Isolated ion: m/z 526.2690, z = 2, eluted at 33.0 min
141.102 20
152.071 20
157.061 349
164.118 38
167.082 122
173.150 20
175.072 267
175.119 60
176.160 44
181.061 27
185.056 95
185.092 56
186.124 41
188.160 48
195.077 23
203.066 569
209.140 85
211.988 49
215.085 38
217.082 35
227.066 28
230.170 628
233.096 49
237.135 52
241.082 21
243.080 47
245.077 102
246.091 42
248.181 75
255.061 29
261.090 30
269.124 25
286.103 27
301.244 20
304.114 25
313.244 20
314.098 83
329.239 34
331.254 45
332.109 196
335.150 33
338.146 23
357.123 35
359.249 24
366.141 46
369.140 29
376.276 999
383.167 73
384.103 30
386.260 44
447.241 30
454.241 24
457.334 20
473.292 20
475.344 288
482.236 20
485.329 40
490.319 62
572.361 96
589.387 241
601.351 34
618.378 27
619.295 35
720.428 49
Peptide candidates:
1) SDEMNVK[+229.1629] [secure, 98%]
Formula: C40[13C]4H75N10[15N]O16S | Calculated monoisotopic mass: 1050.5219 Da | Matched intensity: 66% | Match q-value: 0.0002 | Species: Mus musculus | Order not fixed by the main ion series: S1-D2
Ion assignments: a2 (175.072), b2-H2O (185.056), b2 (203.066), internal DE-CO (217.082), internal DE-H2O (227.066), intact tag (230.170), internal EM-CO (233.096), internal EM-H2O (243.080), internal DE (245.077), internal MN (246.091), internal EM (261.090), a3 (304.114), b3-H2O (314.098), b3 (332.109), y1-NH3 (359.249), y1 (376.276), y2-H2O (457.334), y2 (475.344), y3-NH3 (572.361), y3 (589.387), y4 (720.428)

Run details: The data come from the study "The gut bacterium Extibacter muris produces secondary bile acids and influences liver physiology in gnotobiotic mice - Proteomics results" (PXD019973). Origin (species): Mus musculus. Recorded for this sample: material: liver. Digestion enzyme: trypsin. These spectra were measured on Q Exactive HF.